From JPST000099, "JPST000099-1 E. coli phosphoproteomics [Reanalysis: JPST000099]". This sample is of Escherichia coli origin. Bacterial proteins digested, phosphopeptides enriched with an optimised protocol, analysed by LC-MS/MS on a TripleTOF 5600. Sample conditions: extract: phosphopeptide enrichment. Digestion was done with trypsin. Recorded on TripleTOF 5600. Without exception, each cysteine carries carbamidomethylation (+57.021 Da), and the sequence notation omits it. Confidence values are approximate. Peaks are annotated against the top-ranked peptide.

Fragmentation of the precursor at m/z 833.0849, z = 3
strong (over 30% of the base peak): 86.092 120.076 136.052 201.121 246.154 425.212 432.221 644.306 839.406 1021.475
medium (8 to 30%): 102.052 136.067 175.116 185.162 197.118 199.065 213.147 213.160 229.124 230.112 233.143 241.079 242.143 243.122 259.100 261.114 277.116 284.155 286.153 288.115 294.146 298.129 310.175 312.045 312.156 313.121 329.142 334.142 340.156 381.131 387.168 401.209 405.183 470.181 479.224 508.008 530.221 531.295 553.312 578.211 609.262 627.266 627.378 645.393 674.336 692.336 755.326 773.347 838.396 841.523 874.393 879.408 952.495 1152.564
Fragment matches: 175.12 y1; 185.16 a2; 213.16 b2; 246.15 y2; 334.14 int. FEG; 387.17 y7 2+; 432.22 y4; 530.22 y5-NH3; 627.27 y6-NH3; 644.31 y6; 755.33 y7-H2O; 773.35 y7; 874.39 y8; 1021.48 y9
Sequence: VIITEGAFEGFQAIFTEPDGEAR, 90%
Modified residues: none
Theoretical neutral mass: 2496.2173 Da
Error: +6.2 ppm
Explained intensity: 27%
Cleavages seen: 8 of 22
Protein: Transcription antitermination protein RfaH (rfaH, P0AFW1)
Taxon: Escherichia coli
Precursor neutral mass: 2496.233 Da
Residues the ladder does not order: V1-I2, I3-I14, P18-D19, G20-E21